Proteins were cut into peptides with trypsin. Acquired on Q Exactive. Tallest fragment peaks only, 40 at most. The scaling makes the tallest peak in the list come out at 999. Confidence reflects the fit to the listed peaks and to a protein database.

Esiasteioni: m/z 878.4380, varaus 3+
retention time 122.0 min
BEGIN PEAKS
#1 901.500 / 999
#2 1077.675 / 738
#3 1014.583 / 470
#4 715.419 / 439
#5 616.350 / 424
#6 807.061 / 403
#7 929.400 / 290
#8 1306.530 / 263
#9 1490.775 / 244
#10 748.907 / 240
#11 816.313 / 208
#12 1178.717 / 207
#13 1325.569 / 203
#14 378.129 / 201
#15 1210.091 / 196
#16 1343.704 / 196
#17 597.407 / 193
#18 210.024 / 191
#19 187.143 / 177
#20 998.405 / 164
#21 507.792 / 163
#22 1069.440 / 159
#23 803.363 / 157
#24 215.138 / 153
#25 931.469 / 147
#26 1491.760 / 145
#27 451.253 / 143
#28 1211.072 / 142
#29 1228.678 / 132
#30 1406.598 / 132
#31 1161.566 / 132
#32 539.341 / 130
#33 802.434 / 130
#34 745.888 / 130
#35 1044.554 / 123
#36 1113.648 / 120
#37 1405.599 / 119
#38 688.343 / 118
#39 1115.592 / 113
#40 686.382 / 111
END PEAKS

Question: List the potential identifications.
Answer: {"LTPSNC(cam)DELLFDDVIWVNQAKR": "near certain"}

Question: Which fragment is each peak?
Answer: 187.143 a2; 215.138 b2; 378.129 internal FDD; 451.253 y7++; 507.792 y8++; 616.350 y5; 715.419 y6; 745.888 y12++; 802.434 y13++; 807.061 y20+++; 901.500 y7; 1014.583 y8; 1113.648 y9; 1161.566 y19++; 1210.091 y20++; 1228.678 y10; 1343.704 y11; 1490.775 y12